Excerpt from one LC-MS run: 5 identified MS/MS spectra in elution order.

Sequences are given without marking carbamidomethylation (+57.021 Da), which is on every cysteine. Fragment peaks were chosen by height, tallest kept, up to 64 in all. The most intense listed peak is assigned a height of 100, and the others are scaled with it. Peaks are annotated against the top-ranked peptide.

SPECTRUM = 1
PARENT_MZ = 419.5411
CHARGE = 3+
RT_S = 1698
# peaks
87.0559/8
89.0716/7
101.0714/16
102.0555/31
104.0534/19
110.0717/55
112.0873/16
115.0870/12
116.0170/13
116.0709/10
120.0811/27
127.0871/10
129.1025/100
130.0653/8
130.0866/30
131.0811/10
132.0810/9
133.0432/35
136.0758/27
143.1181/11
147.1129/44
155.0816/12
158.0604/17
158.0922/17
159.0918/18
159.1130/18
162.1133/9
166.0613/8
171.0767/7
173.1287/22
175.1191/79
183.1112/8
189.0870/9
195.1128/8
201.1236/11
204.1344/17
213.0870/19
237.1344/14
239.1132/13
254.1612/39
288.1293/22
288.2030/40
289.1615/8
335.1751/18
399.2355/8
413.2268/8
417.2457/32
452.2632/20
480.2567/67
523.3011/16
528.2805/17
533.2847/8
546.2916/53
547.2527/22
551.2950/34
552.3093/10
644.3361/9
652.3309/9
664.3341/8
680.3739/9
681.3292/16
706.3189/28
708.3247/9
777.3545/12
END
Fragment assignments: 175.1191 is y1+ +R, 288.2030 is y2+ +L, 417.2457 is y3+ +E, 546.2916 is y4+ +E, 706.3189 is y5+ +C, 777.3545 is y6+ +A, 254.1612 is b2+ +RP, 480.2567 is b4+ +PE, 551.2950 is b5+ +A, 158.0922 is y1-NH3+, 399.2355 is y3-H2O+, 528.2805 is y4-H2O+, 237.1344 is b2-NH3+, 533.2847 is b5-H2O+, 452.2632 is a4+, 523.3011 is a5+, 102.0555 is E immonium, 112.0873 is R-NH3 immonium, 133.0432 is C(cam) immonium
Possible peptides:
  RPPEACEELR (prob. 0.99)
Calculated monoisotopic mass: 1255.5979 Da
Precursor error: +2.8 ppm
Intensity explained: 43%
Backbone bonds with an ion: 7 of 9

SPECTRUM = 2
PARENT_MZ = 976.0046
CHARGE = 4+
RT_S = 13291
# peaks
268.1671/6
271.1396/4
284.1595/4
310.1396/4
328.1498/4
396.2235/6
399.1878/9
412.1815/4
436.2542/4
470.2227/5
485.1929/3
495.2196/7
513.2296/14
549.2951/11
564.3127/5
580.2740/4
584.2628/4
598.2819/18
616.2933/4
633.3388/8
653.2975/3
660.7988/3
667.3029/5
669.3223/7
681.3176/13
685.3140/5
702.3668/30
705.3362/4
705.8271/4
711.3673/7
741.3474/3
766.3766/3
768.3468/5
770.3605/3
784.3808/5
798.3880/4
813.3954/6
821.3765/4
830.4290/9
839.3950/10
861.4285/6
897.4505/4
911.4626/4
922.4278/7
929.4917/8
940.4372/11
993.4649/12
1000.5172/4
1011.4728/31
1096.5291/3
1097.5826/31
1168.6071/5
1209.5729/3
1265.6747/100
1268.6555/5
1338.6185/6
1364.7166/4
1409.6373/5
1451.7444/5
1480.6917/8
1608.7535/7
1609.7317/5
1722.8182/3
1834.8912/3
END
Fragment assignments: 702.3668 is y6+, 830.4290 is y7+ +Q, 929.4917 is y8+ +V, 1000.5172 is y9+ +A, 1097.5826 is y10+ +P, 549.2951 is y10++, 1168.6071 is y11+ +A, 1265.6747 is y12+ +P, 633.3388 is y12++, 412.1815 is b4+, 513.2296 is b5+ +T, 681.3176 is b7+ +PA, 768.3468 is b8+ +S, 839.3950 is b9+ +A, 940.4372 is b10+ +T, 1011.4728 is b11+ +A, 1209.5729 is b13+ +PT, 1338.6185 is b14+ +E, 1409.6373 is b15+ +A, 705.3362 is b15++, 1480.6917 is b16+ +A, 1608.7535 is b17+ +Q, 861.4285 is b18++ +I, 1834.8912 is b19+ +I, 813.3954 is y7-NH3+, 495.2196 is b5-H2O+, 821.3765 is b9-H2O+, 922.4278 is b10-H2O+, 993.4649 is b11-H2O+, 660.7988 is b14-H2O++, 268.1671 is internal-VPA, 271.1396 is internal-AAQ, 284.1595 is internal-SVP, 310.1396 is internal-PTE-H2O, 328.1498 is internal-PTE, 396.2235 is internal-PAVQ, 399.1878 is internal-APTE, 436.2542 is internal-PAPAV, 470.2227 is internal-PTEAA, 564.3127 is internal-PAPAVQ, 598.2819 is internal-PTEAAQ
Possible peptides:
  [Gln->pyro-Glu]-QKGDTPASATAPTEAAQIISAAGDTLSVPAPAVQPEESLK (prob. 0.99)
Calculated monoisotopic mass: 3899.9640 Da
Precursor error: +6.5 ppm
Intensity explained: 82%
Backbone bonds with an ion: 21 of 39

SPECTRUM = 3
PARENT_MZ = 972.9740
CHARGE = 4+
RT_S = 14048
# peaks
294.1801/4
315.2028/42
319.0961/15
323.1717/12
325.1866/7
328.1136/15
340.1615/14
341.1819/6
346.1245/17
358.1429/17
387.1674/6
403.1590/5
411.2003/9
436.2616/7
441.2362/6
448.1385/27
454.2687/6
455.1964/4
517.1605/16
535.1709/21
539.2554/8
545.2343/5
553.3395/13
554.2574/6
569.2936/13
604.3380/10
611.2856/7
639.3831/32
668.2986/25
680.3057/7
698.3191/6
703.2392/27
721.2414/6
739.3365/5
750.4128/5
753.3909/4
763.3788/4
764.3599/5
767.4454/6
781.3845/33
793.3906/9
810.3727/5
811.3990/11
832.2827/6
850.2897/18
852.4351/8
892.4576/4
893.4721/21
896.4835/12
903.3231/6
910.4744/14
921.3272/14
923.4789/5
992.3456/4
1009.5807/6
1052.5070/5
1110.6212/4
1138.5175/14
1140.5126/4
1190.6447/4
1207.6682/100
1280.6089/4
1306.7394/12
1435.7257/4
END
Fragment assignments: 315.2028 is y3+ +PAK, 639.3831 is y6+ +PQV, 767.4454 is y7+ +Q, 896.4835 is y8+ +E, 1110.6212 is y10+ +TL, 1207.6682 is y11+ +P, 604.3380 is y11++, 1306.7394 is y12+ +V, 319.0961 is b2+ +[Acetyl]-M[Oxidation]E, 448.1385 is b3+ +E, 535.1709 is b4+ +S, 850.2897 is b6+ +WE, 921.3272 is b7+ +A, 750.4128 is y7-NH3+, 1190.6447 is y11-NH3+, 517.1605 is b4-H2O+, 703.2392 is b5-H2O+, 832.2827 is b6-H2O+, 903.3231 is b7-H2O+, 325.1866 is internal-PQV, 328.1136 is internal-EES-H2O, 340.1615 is internal-PGGQ, 341.1819 is internal-PVGS, 346.1245 is internal-EES, 358.1429 is internal-PME, 387.1674 is internal-WEA, 403.1590 is internal-ESW, 411.2003 is internal-PGGQA, 441.2362 is internal-PTLE, 454.2687 is internal-PVGSL, 455.1964 is internal-PMEP, 569.2936 is internal-PTLEQ, 611.2856 is internal-PMEPVG
Possible peptides:
  [Acetyl]-M[Oxidation]EESWEAAPGGQAGAELPMEPVGSLVPTLEQPQVPAK (prob. 0.90)
Calculated monoisotopic mass: 3887.8598 Da
Precursor error: +1.8 ppm
Intensity explained: 66%
Backbone bonds with an ion: 12 of 36

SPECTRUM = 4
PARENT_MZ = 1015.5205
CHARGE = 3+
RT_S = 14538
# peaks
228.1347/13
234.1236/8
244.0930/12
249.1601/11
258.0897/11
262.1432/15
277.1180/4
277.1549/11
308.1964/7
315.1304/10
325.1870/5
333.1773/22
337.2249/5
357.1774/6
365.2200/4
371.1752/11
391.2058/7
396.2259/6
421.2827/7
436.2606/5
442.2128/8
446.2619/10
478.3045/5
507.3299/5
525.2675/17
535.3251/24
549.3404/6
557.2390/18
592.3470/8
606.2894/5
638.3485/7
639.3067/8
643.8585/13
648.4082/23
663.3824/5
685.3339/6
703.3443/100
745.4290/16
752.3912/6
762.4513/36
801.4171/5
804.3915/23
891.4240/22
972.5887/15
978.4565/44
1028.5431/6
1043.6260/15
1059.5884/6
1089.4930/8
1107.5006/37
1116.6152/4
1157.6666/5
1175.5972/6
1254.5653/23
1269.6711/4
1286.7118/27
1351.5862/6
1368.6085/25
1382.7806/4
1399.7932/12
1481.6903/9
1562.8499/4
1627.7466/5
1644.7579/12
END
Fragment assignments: 262.1432 is y2+ +DK, 333.1773 is y3+ +A, 446.2619 is y4+ +L, 606.2894 is y5+ +C, 703.3443 is y6+ +P, 804.3915 is y7+ +T, 891.4240 is y8+ +S, 978.4565 is y9+ +S, 1107.5006 is y10+ +E, 1254.5653 is y11+ +F, 1368.6085 is y12+ +N, 1481.6903 is y13+ +L, 1644.7579 is y14+ +Y, 228.1347 is b3+ +VAG, 325.1870 is b4+ +P, 535.3251 is b6+ +PI, 648.4082 is b7+ +L, 762.4513 is b8+ +N, 972.5887 is b10+ +PI, 1043.6260 is b11+ +A, 1157.6666 is b12+ +N, 1286.7118 is b13+ +E, 1399.7932 is b14+ +I, 1562.8499 is b15+ +Y, 685.3339 is y6-H2O+, 1089.4930 is y10-H2O+, 1351.5862 is y12-NH3+, 745.4290 is b8-NH3+, 1382.7806 is b14-NH3+, 507.3299 is a6+, 244.0930 is internal-NE, 249.1601 is internal-IY-CO, 258.0897 is internal-PC, 277.1180 is internal-FE, 277.1549 is internal-IY, 308.1964 is internal-PPI, 315.1304 is internal-ANE, 357.1774 is internal-NEI, 365.2200 is internal-GPPI, 371.1752 is internal-PCL, 396.2259 is internal-NPIA, 421.2827 is internal-PPIL, 442.2128 is internal-PCLA, 525.2675 is internal-PIANE, 557.2390 is internal-PCLAD, 638.3485 is internal-PIANEI
Possible peptides:
  VAGPPILNPIANEIYLNFESSTPCLADK via the M+1 peak (prob. 0.90)
Calculated monoisotopic mass: 3042.5372 Da
Intensity explained: 87%
Backbone bonds with an ion: 22 of 27

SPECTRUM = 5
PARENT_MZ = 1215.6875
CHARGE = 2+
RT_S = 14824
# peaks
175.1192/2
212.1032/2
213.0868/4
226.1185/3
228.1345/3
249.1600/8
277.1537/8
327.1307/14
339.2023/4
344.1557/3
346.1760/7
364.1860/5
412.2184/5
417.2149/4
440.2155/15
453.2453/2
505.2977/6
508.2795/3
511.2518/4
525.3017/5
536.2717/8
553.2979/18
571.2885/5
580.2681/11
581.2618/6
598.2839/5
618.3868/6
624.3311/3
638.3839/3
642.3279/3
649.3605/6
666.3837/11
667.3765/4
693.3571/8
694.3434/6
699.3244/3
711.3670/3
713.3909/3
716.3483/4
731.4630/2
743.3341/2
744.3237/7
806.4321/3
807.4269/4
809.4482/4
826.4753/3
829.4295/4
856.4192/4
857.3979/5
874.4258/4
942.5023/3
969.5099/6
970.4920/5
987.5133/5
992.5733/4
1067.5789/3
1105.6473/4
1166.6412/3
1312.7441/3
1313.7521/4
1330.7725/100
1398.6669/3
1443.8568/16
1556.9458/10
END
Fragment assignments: 505.2977 is y5+, 618.3868 is y6+ +L, 731.4630 is y7+ +L, 992.5733 is y9+ +NF, 1105.6473 is y10+ +L, 1330.7725 is y12+ +PQ, 1443.8568 is y13+ +I, 1556.9458 is y14+ +L, 277.1537 is b2+ +YL, 364.1860 is b3+ +S, 874.4258 is b8+, 987.5133 is b9+ +L, 1312.7441 is y12-H2O+, 1313.7521 is y12-NH3+, 346.1760 is b3-H2O+, 417.2149 is b4-H2O+, 743.3341 is b7-H2O+, 744.3237 is b7-NH3+, 856.4192 is b8-H2O+, 857.3979 is b8-NH3+, 969.5099 is b9-H2O+, 970.4920 is b9-NH3+, 249.1600 is a2+, 213.0868 is internal-PD, 226.1185 is internal-PQ, 228.1345 is internal-NL, 327.1307 is internal-PDN, 339.2023 is internal-IPQ, 440.2155 is internal-PDNL, 453.2453 is internal-PQLN, 553.2979 is internal-PDNLL, 666.3837 is internal-PDNLLI
Possible peptides:
  YLSAPDNLLIPQLNFLLSATVK (prob. 0.90)
Calculated monoisotopic mass: 2429.3570 Da
Precursor error: +1.4 ppm
Intensity explained: 69%
Backbone bonds with an ion: 10 of 21

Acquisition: Sample: Homo sapiens. Recorded for this sample: material: cell line; strain: COV318. Protein cleavage by trypsin. MS/MS fragmentation: HCD.